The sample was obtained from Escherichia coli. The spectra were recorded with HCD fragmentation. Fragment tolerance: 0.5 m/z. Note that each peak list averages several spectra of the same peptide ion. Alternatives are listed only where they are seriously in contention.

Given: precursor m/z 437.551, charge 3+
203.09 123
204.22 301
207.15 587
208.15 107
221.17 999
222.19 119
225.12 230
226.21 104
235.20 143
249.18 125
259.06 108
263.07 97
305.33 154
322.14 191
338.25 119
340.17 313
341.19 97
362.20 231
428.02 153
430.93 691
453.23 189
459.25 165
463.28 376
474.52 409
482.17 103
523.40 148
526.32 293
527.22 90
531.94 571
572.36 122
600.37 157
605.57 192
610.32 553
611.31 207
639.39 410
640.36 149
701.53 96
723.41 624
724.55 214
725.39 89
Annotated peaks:
- 221.17: a2
- 430.93: y8^2+
- 723.41: y7
- 531.94: y10^2+
- 610.32: y6
- 474.52: y9^2+
- 463.28: y5
- 204.22: y2
- 362.20: y4
- 724.55: y7 isotope
- 611.31: y6 isotope
- 605.57: y11^2+
- 305.33: y3
- 249.18: b2
Peptide call: TFDSHLFTGTGK
Assignment confidence: almost certain
Formula: C59H87N15O19
Calculated monoisotopic mass: 1309.6303 Da
Share of listed intensity explained: 56%
Species: Escherichia coli
Residues whose order the peaks leave open: G11-K12